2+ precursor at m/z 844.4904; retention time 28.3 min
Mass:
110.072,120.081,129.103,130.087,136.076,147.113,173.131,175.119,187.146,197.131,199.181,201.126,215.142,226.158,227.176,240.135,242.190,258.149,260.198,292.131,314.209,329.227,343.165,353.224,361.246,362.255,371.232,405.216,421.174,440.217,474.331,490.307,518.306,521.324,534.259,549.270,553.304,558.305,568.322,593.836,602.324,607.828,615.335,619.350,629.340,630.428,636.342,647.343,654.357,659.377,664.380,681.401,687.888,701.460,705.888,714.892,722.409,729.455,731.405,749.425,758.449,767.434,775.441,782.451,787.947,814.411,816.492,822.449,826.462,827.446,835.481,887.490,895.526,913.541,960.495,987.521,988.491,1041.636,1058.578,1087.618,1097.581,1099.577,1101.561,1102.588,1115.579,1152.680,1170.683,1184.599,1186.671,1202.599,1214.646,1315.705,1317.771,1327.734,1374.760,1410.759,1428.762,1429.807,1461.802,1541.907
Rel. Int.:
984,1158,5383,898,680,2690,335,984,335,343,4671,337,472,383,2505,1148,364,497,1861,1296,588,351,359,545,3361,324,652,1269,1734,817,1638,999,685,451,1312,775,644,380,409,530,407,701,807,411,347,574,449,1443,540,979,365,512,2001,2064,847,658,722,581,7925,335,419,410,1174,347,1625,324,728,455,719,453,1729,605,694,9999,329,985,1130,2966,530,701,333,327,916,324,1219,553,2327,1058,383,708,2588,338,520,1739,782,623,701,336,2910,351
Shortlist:
* LISGFEKPDAGVITLK (confidence 99%)
Modifications: none
Formula: C78H130N18O23
Calculated mass: 1686.9556 Da
Bond coverage: 15 of 15
Peak annotations: 913.54 y(9), 731.41 y(14)++, 129.10 y(1)-H2O, 199.18 a(2), 361.25 y(3), 1041.64 y(10), 1461.80 y(14), 147.11 y(1), 1214.65 b(12), 227.18 b(2), 1170.68 y(11), 701.46 y(7), 687.89 y(13)++, 260.20 y(2), 1327.73 b(13), 421.17 int(SGFE), 835.48 precursor-H2O++, 474.33 y(4), 787.95 y(15)++, 647.34 b(6), 292.13 int(SGF), 405.22 int(FEK), 1115.58 b(11), 775.44 b(7), 120.08 F immonium, 240.14 int(EK-H2O), 490.31 a(5), 987.52 b(9), 659.38 y(12)++, 130.09 y(1)-NH3, 705.89 b(14)-H2O++, 440.22 int(PDAGV), 1374.76 y(13), 816.49 y(8), 607.83 b(12)++, 895.53 y(9)-H2O, 518.31 b(5), 714.89 b(14)++, 371.23 b(4), 553.30 int(PDAGVI), 1410.76 b(14)-H2O, 314.21 b(3), 630.43 y(6), 1152.68 y(11)-H2O, 353.22 b(4)-H2O, 258.15 int(EK), 215.14 int(IT), 521.32 y(10)++, 619.35 a(6), 226.16 int(KP), 242.19 y(2)-H2O, 343.17 int(DAGV), 629.34 b(6)-H2O, 197.13 int(IT-H2O), 201.13 int(IS), 173.13 int(IS-CO), 187.15 int(IT-CO)

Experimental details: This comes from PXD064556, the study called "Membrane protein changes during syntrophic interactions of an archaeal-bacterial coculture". Species in the dataset: Nitratidesulfovibrio vulgaris str. Hildenborough and Methanococcus maripaludis S2. The sample: material: whole cells; medium: CCMA medium, anaerobic, 37 °C; time: stationary phase. Digestion protease: trypsin. How were the spectra acquired? On Orbitrap Exploris 480, using HCD.